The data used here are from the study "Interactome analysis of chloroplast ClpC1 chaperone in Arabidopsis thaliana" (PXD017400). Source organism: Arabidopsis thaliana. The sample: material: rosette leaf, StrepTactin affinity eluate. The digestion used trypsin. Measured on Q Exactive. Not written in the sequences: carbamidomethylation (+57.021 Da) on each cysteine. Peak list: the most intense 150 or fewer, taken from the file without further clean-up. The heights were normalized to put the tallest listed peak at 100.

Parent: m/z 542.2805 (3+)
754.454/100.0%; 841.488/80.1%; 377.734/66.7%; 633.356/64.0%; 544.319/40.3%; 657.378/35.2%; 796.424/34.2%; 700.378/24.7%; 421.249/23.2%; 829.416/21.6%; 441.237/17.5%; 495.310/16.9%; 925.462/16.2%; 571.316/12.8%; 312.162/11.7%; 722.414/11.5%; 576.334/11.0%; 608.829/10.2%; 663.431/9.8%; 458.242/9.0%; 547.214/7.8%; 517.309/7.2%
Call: KMPTLEEYGTNLTK 90%
Mods: none; Calculated mass: 1623.8178 Da; Mass error: +1.1 ppm; Termini: one end was not made by the enzyme
Assigned peaks: 441.237 -> PTLE internal; 458.242 -> b4; 571.316 -> b5; 576.334 -> y5; 633.356 -> y6; 700.378 -> b6; 796.424 -> y7; 829.416 -> b7; 925.462 -> y8